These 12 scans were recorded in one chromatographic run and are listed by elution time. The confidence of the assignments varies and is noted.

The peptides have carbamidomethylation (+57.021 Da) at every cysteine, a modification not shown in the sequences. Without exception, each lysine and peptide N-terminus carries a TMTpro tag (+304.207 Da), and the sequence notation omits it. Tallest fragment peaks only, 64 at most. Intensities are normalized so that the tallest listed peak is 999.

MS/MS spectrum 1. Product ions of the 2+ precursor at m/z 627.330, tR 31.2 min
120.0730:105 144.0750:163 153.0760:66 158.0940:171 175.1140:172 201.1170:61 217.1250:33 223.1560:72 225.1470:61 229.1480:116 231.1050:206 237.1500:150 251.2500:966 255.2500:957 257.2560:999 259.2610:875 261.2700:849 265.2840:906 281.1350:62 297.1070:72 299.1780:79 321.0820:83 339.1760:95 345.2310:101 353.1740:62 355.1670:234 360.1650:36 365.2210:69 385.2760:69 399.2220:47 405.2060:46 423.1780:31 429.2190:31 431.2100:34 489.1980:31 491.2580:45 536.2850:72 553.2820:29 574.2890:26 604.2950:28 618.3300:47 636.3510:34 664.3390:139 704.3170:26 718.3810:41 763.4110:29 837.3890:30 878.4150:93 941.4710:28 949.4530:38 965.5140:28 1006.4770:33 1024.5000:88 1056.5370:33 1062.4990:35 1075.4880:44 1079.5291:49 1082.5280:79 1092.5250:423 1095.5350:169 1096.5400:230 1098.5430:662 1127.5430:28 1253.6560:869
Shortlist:
1. ACQVTQSR (0.90)
Annotation:
mz,ion
491.26,y4+
718.38,y6+
878.42,y7+
536.29,b2+
664.34,b3+
763.41,b4+
1079.53,b7+
158.09,y1-NH3+
636.35,a3+
618.33,parent-H2O++
1253.66,parent+

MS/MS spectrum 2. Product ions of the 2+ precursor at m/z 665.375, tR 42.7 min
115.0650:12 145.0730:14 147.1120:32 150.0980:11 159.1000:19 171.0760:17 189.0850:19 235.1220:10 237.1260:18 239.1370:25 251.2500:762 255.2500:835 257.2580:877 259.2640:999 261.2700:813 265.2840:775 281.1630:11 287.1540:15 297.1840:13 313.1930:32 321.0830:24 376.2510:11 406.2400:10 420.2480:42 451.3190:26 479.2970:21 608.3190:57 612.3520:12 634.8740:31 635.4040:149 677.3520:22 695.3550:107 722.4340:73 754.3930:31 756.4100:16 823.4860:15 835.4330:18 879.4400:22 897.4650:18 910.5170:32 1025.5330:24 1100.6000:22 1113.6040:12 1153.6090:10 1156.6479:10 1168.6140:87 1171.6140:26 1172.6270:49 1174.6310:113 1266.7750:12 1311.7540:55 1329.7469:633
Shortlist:
1. DSTSPSK (0.90)
Annotation:
mz,ion
451.32,y1+
635.40,y3+
722.43,y4+
823.49,y5+
910.52,y6+
420.25,b1+
608.32,b3+
695.36,b4+
879.44,b6+
677.35,b4-H2O+
1329.75,parent+

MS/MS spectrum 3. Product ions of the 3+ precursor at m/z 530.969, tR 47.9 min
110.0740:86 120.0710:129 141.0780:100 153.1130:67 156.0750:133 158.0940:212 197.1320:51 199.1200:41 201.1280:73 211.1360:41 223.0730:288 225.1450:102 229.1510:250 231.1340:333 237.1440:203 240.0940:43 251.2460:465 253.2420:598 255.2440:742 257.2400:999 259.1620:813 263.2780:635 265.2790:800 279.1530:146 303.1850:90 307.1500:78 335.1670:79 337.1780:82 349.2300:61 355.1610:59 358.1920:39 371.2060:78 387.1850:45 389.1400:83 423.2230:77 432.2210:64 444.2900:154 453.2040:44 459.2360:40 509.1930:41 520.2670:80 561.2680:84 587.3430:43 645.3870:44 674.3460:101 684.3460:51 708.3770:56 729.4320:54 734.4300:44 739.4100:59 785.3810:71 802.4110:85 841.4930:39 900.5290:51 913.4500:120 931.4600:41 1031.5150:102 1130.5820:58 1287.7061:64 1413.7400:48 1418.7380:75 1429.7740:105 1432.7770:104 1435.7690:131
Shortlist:
1. RVTQQLEQER (0.90)
Annotation:
mz,ion
432.22,y3+
561.27,y4+
674.35,y5+
802.41,y6+
1031.52,y8+
1130.58,y9+
158.09,y1-NH3+
785.38,y6-NH3+
913.45,y7-NH3+
900.53,b5-NH3+

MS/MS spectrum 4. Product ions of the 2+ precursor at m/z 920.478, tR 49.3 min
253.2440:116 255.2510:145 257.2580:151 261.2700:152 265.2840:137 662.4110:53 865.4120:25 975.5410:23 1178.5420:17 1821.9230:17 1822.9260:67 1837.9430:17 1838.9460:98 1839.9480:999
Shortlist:
1. ACQSNPSEPNK (0.60)
Annotation:
mz,ion
662.41,y3+
975.54,y6+
865.41,b5+
1178.54,b8+
1839.95,parent+

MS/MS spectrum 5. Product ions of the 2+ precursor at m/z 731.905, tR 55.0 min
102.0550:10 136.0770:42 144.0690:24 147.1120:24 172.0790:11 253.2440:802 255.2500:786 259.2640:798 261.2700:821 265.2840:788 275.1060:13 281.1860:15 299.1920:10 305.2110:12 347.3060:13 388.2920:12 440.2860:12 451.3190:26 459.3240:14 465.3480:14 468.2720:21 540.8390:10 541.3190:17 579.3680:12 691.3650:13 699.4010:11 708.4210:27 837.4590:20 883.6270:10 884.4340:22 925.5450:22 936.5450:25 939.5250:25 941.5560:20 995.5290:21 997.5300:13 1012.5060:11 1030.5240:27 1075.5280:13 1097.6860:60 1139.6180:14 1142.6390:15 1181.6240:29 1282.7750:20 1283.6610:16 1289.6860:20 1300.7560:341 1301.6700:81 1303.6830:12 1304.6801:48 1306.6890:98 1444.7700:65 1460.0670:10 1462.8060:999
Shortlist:
1. YGTEEQK (0.90)
Annotation:
mz,ion
451.32,y1+
579.37,y2+
708.42,y3+
837.46,y4+
995.53,y6+
468.27,b1+
884.43,b5+
1012.51,b6+
440.29,a1+
1462.81,parent+
102.06,Imm-E
136.08,Imm-Y
305.21,tag ion

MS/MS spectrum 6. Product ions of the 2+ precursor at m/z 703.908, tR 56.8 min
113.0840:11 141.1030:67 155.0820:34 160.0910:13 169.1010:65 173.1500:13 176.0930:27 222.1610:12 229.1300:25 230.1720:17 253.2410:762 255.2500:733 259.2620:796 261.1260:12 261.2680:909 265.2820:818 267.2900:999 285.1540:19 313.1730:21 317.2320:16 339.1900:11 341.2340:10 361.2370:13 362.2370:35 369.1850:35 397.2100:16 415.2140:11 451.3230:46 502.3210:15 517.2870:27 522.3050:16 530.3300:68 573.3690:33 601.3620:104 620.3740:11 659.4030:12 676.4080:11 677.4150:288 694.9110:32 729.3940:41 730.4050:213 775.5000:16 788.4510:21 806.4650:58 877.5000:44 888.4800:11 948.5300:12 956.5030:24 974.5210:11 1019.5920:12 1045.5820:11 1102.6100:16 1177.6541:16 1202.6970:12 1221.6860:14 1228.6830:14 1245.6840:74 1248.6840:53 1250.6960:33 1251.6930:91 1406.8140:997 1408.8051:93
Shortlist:
1. GPAAEPEK (0.90)
Annotation:
mz,ion
451.32,y1+
677.42,y3+
806.47,y4+
877.50,y5+
948.53,y6+
1045.58,y7+
362.24,b1+
530.33,b3+
601.36,b4+
730.41,b5+
956.50,b7+
659.40,y3-H2O+
788.45,y4-H2O+
502.32,a3+
573.37,a4+
694.91,parent-H2O++
1406.81,parent+

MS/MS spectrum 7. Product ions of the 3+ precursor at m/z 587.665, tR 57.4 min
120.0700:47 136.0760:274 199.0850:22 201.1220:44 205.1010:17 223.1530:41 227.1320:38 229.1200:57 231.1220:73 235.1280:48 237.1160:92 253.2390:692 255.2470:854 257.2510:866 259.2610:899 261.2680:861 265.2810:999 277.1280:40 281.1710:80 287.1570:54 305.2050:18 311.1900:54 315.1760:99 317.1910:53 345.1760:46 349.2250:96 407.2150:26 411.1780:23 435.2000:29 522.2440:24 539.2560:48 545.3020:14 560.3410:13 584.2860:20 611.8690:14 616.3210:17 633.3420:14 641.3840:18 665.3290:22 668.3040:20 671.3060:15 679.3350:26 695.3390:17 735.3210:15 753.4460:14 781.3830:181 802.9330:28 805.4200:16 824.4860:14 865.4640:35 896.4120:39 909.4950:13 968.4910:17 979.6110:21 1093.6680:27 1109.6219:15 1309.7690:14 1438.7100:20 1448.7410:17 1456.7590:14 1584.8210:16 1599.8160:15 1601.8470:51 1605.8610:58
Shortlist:
1. QKDLESNYR (0.90)
Annotation:
mz,ion
539.26,y4+
668.30,y5+
781.38,y6+
896.41,y7+
1093.67,b4+
611.87,b5++
1309.77,b6+
435.20,y3-NH3+
136.08,Imm-Y

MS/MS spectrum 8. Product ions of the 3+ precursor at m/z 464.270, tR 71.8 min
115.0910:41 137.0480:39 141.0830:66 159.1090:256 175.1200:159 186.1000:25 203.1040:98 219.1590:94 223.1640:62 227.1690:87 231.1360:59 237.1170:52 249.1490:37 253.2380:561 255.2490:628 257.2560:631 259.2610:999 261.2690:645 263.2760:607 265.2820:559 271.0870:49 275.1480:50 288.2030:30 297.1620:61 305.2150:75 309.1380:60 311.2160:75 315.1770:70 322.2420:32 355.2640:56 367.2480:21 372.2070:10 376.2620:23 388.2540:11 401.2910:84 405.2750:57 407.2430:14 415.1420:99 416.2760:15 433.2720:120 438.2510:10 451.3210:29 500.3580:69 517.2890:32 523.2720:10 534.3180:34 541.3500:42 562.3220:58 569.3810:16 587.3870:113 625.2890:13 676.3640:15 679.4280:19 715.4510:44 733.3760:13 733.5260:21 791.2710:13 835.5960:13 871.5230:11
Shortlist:
1. QENGASVILR (0.90)
Annotation:
mz,ion
175.12,y1+
288.20,y2+
401.29,y3+
500.36,y4+
587.39,y5+
715.45,y7+
433.27,b1+
562.32,b2+
676.36,b3+
733.38,b4+
569.38,y5-H2O+
405.28,a1+
534.32,a2+
305.22,tag ion

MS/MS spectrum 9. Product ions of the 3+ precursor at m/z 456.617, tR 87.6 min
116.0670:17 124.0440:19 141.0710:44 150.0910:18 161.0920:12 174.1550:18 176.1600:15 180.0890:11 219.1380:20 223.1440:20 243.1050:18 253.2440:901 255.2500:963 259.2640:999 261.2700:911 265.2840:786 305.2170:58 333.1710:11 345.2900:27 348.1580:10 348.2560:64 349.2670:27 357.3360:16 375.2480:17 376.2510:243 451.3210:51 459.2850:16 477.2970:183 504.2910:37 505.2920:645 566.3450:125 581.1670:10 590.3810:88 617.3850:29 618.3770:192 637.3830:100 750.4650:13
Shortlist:
1. AEIIADK (0.99)
Annotation:
mz,ion
451.32,y1+
566.35,y2+
637.38,y3+
750.47,y4+
376.25,b1+
505.29,b2+
618.38,b3+
348.26,a1+
477.30,a2+
590.38,a3+

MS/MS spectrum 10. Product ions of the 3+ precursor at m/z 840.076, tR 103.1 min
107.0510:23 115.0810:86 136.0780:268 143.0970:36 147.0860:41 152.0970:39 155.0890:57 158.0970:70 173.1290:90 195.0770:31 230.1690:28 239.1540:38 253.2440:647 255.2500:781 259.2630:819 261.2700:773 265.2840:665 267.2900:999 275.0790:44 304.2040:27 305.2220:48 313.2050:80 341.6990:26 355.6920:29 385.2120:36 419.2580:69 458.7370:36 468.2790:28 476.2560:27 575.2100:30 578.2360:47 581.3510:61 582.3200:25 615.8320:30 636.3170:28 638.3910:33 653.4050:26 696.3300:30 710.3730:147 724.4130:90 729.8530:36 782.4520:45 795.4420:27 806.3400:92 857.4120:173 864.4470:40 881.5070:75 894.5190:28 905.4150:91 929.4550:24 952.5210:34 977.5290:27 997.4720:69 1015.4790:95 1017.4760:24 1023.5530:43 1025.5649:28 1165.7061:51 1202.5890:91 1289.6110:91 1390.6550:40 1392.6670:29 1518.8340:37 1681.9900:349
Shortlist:
1. NYQM(ox)ASITSPSLVVECGGER (0.99)
Annotation:
mz,ion
578.24,y5+
806.34,y7+
905.42,y8+
1202.59,y11+
1289.61,y12+
1390.66,y13+
419.26,b1+
582.32,b2+
710.37,b3+
857.41,b4+
1015.48,b6+
636.32,y12-H2O++
864.45,b5-CH4SO+
997.47,b6-H2O+
136.08,Imm-Y

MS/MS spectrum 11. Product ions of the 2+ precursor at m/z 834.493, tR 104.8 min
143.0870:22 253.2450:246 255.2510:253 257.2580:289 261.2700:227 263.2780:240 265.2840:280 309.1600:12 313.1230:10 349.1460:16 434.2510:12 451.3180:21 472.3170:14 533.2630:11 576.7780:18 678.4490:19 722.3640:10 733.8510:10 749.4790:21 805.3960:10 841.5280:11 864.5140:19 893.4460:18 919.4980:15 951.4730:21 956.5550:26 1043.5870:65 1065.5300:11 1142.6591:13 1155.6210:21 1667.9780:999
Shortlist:
1. EGSIIDANLK (0.90)
Annotation:
mz,ion
451.32,y1+
678.45,y3+
749.48,y4+
864.51,y5+
434.25,b1+
919.50,b6+
1667.98,parent+

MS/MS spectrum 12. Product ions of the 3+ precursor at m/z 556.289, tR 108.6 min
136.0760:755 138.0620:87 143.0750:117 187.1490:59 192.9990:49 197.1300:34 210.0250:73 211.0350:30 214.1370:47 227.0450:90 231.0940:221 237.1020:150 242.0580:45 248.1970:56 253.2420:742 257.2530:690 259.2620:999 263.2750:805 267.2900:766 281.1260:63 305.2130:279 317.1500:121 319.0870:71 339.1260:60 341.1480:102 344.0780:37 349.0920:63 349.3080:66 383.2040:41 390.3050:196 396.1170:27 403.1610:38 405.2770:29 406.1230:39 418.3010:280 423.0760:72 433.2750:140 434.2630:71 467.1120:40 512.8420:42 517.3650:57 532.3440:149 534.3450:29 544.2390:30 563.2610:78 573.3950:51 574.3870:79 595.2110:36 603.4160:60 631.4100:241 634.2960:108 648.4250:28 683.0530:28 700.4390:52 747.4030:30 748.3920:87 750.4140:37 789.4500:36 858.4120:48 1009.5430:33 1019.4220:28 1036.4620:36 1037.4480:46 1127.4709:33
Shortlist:
1. QVVCELAECVR (0.90)
Annotation:
mz,ion
563.26,y4+
634.30,y5+
1036.46,y8+
433.28,b1+
532.34,b2+
631.41,b3+
858.41,y7-H2O+
1019.42,y8-NH3+
405.28,a1+
603.42,a3+
305.21,tag ion

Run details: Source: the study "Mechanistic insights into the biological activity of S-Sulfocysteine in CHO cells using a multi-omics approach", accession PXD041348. This one is from Cricetulus griseus. Sample details: run type: fraction series; strain: CHO-K1 GS; material: cells; extract: tryptic peptides, high pH reversed-phase fraction; fraction: fraction 2. The protease here was trypsin. The instrument in this experiment was timsTOF Pro.